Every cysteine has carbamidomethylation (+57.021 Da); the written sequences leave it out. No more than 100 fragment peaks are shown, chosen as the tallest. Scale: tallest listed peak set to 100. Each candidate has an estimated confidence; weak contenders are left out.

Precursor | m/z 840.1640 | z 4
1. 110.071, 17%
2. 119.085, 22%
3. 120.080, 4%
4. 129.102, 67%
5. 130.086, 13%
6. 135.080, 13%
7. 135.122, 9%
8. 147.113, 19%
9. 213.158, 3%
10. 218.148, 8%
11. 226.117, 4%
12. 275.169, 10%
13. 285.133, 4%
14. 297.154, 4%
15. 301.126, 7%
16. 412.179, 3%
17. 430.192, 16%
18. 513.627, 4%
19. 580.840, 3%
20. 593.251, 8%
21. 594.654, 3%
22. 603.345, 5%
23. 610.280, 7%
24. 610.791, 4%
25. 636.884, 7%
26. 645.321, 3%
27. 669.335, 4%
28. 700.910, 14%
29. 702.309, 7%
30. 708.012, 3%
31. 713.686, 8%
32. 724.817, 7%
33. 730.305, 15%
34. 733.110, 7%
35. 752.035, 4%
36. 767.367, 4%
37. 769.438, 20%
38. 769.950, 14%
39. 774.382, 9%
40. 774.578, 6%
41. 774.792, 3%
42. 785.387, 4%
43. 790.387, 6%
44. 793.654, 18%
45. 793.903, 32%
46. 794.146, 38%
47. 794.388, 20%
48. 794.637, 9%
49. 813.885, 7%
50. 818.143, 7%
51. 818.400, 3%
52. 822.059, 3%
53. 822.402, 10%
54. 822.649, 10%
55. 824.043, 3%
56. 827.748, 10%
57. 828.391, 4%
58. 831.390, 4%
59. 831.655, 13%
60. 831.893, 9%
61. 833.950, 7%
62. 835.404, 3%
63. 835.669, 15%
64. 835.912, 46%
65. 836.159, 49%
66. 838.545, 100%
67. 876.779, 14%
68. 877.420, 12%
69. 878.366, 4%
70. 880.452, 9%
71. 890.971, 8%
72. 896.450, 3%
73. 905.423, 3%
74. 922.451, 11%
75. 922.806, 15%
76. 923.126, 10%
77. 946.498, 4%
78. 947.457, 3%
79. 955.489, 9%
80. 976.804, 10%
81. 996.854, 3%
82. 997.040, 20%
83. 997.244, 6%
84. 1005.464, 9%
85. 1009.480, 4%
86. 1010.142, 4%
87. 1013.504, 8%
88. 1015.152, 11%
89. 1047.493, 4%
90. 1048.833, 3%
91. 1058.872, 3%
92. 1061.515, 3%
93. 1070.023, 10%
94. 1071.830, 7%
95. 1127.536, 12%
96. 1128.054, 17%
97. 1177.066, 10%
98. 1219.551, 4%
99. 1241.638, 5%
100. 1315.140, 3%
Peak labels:
  110.07 immonium H
  120.08 immonium F
  129.10 y1-H2O
  130.09 y1-NH3
  147.11 y1
  218.15 y2
  275.17 y3
  297.15 b3-H2O
  412.18 b4-H2O
  430.19 b4
  593.25 b5
  603.35 y7
  610.28 b10^2+
  636.88 y13^2+
  700.91 y14^2+
  702.31 a6
  713.69 y20^3+
  724.82 b12^2+
  730.31 b6
  752.04 y21^3+
  769.44 y15^2+
  822.40 y29^4+
  822.65 y29^4+ isotope
  827.75 y23^3+
  833.95 y16^2+
  835.67 p-H2O^4+
  835.91 p-NH3^4+
  836.16 p-NH3^4+ isotope
  876.78 y24^3+
  890.97 y17^2+
  922.45 y25^3+
  946.50 y18-H2O^2+
  955.49 y18^2+
  976.80 y26^3+
  1005.46 b8
  1015.15 y27^3+
  1047.49 b28^3+
  1061.52 y20-NH3^2+
  1070.02 y20^2+
  1127.54 y21^2+
  1177.07 y22^2+
  1219.55 b10
Top hit: ADKDYHFKVDNDENEHQLSLRTVSLGAGAK [confident]
Monoisotopic mass: 3356.6385 Da
Protein match: Nucleophosmin (NPM1, P06748)
Precursor neutral mass: 3356.627 Da

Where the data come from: Organism(s): Homo sapiens. Digestion of the proteins employed trypsin. Precursor fragmentation: HCD.